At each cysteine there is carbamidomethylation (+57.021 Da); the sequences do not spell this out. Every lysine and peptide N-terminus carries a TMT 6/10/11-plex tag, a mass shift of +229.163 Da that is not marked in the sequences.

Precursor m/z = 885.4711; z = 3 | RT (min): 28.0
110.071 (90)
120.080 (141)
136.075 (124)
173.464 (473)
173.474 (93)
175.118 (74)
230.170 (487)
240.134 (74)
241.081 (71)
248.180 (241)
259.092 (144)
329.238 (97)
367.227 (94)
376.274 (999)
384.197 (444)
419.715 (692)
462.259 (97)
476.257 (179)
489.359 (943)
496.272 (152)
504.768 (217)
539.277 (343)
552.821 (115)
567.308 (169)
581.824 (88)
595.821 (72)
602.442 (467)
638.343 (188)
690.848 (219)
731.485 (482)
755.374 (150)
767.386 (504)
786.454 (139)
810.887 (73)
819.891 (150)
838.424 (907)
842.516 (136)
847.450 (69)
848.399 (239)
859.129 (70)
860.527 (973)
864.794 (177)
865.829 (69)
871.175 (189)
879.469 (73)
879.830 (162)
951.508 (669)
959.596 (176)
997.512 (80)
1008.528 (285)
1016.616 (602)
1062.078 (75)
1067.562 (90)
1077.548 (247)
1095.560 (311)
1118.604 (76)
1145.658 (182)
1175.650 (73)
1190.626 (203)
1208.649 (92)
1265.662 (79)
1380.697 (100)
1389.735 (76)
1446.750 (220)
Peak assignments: y1 = 376.274, y2 = 489.359, y3 = 602.442, y4 = 731.485, y5 = 860.527, y6 = 959.596, y7 = 1016.616, y8 = 1145.658, y10 = 1389.735, y11 = 1446.750, b1 = 367.227, b2 = 496.272, b3 = 567.308, b4 = 638.343, b5 = 767.386, b5^2+ = 384.197, b6 = 838.424, b6^2+ = 419.715, b7 = 951.508, b7^2+ = 476.257, b8 = 1008.528, b8^2+ = 504.768, b9 = 1095.560, b10 = 1208.649, b11 = 1265.662, b12 = 1380.697, b12^2+ = 690.848, b13^2+ = 755.374, b14^2+ = 819.891, b15^2+ = 848.399, y5-18 = 842.516, b9-18 = 1077.548, b9-18^2+ = 539.277, b10-18 = 1190.626, b10-18^2+ = 595.821, b14-18^2+ = 810.887, a9 = 1067.562, p-18^3+ = 879.469, int EE-18 = 241.081, int EE = 259.092, H immonium = 110.071, cleaved tag = 230.170
Proposed peptide: HEAAEALGSLGDEEGVEEILK
Assignment confidence: 99%
Calculated monoisotopic mass: 2653.3852 Da
Backbone bonds with an ion: 20 of 20
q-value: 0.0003
Protein: Deoxyhypusine hydroxylase (LIA1, G0S556)
Species: Chaetomium thermophilum
Measured neutral mass: 2653.391 Da
Residues whose order the peaks leave open: none

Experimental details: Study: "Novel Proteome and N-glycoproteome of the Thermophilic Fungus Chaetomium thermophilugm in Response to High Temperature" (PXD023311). The sample analysed here came from Thermochaetoides thermophila. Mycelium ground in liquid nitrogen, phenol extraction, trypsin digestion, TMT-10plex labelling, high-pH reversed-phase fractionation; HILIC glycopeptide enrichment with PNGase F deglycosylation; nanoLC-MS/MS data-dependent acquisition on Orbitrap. Recorded for this sample: strain: CGMCC 3.17990; material: mycelium; medium: CCM medium; time: 3 days growth; temperature: 30, 50 and 55 °C mixed in one TMT set; fraction: 1. The digesting enzyme was trypsin. Acquisition: HCD on Q Exactive Plus.